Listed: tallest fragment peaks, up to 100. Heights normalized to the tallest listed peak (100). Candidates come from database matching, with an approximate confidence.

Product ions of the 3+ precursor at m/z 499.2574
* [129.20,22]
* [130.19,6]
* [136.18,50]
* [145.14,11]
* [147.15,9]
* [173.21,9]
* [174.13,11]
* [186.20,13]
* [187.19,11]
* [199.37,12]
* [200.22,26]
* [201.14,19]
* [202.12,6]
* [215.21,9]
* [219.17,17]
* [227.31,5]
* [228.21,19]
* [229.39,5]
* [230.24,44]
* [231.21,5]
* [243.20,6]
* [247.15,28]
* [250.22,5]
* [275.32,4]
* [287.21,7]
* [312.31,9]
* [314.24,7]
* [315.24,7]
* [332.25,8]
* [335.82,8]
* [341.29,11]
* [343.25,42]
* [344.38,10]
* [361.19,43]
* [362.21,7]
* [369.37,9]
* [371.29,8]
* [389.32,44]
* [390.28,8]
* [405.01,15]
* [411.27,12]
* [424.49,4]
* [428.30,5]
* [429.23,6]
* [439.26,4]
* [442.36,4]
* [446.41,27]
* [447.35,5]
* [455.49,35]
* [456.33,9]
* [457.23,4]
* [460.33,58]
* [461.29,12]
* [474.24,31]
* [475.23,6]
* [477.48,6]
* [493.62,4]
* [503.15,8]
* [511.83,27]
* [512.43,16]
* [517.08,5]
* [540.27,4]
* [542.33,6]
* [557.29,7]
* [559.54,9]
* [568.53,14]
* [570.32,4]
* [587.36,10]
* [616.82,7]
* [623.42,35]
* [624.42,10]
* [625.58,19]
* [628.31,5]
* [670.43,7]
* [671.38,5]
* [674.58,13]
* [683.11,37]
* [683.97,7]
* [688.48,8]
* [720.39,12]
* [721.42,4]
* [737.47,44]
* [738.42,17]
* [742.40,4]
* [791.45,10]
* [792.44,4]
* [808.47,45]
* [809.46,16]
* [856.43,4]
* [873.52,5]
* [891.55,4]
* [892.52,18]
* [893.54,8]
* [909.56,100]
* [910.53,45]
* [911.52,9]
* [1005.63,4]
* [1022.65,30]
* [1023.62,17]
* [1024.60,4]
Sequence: MDNLITANYAGGKK (0.99)
Modifications: none
Elemental formula: C64H106N18O21S
Calculated mass: 1494.7501 Da
Backbone bonds with an ion: 13 of 13
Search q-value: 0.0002
Protein: Putative solute-binding component of ABC transporter (Ccel_1987, B8I3J2)
Position in protein: 239-252
Organism: Ruminiclostridium cellulolyticum
Neutral mass: 1494.750 Da
Order taken from the database: none
Marked peaks: 909.56: y9 | 460.33: y5 | 136.18: Imm-Y | 910.53: y9 isotope | 808.47: y8 | 737.47: y7 | 389.32: y4 | 361.19: b3 | 343.25: b3-H2O | 683.11: y13 2+ | 623.42: y6 | 455.49: y9 2+ | 474.24: b4 | 1022.65: y10 | 247.15: b2 | 511.83: y10 2+ | 129.20: y1-H2O | 625.58: y12 2+ | 892.52: y9-NH3 | 738.42: y7 isotope | 1023.62: y10 isotope | 219.17: a2 | 809.46: y8 isotope | 405.01: y8 2+ | 568.53: y11 2+ | 720.39: y7-NH3 | 461.29: y5 isotope | 587.36: b5 | 791.45: y8-NH3 | 624.42: y6 isotope | 369.37: y7 2+ | 147.15: y1 | 312.31: y6 2+ | 332.25: y3 | 390.28: y4 isotope | 893.54: y9-NH3 isotope | 688.48: b6 | 670.43: b6-H2O | 362.21: b3 isotope | 314.24: y3-H2O | 475.23: b4 isotope | 873.52: b8 | 721.42: y7-NH3 isotope | 442.36: y5-H2O | 856.43: b8-NH3 | 275.32: y2 | 891.55: y9-H2O | 742.40: b7-NH3 | 570.32: b5-NH3 | 792.44: y8-NH3 isotope | 1005.63: y10-NH3

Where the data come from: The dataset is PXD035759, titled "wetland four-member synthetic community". The protein sample was treated with trypsin for digestion. Instrument used: LTQ Orbitrap Elite. Fragmentation used: HCD. Fragments were measured at unit resolution, so match them within 0.5 m/z.